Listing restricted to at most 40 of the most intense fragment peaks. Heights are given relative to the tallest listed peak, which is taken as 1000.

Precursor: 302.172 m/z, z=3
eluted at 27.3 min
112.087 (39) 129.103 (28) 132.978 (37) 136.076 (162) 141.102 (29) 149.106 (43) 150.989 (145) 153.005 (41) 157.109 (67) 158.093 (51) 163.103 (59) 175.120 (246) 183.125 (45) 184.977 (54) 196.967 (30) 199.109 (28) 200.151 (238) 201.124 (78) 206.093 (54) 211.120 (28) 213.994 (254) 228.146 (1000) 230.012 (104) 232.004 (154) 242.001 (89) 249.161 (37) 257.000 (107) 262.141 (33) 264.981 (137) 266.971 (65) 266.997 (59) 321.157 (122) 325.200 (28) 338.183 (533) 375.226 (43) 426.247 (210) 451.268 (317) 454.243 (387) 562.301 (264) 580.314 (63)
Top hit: RAPELYR
Assignment confidence: near certain, 99%
Runners-up: -
Mods: none; Backbone bonds with an ion: 5 of 6; Organism: Homo sapiens; Neutral mass: 903.494 Da; Residues the ladder does not order: R1-A2
Peaks accounted for: b2 (228.15), y2 (338.18), b4 (454.24), y3 (451.27), y4-H2O (562.30), y1 (175.12), a2 (200.15), a4 (426.25), Y immonium (136.08), y2-NH3 (321.16), y1-H2O (157.11), y4 (580.31), b3^2 (163.10), y1-NH3 (158.09), R-NH3 immonium (112.09), b2-NH3 (211.12), b3 (325.20)

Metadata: Species of origin: Homo sapiens. Proteolysis was carried out with trypsin. Fragmentation: HCD.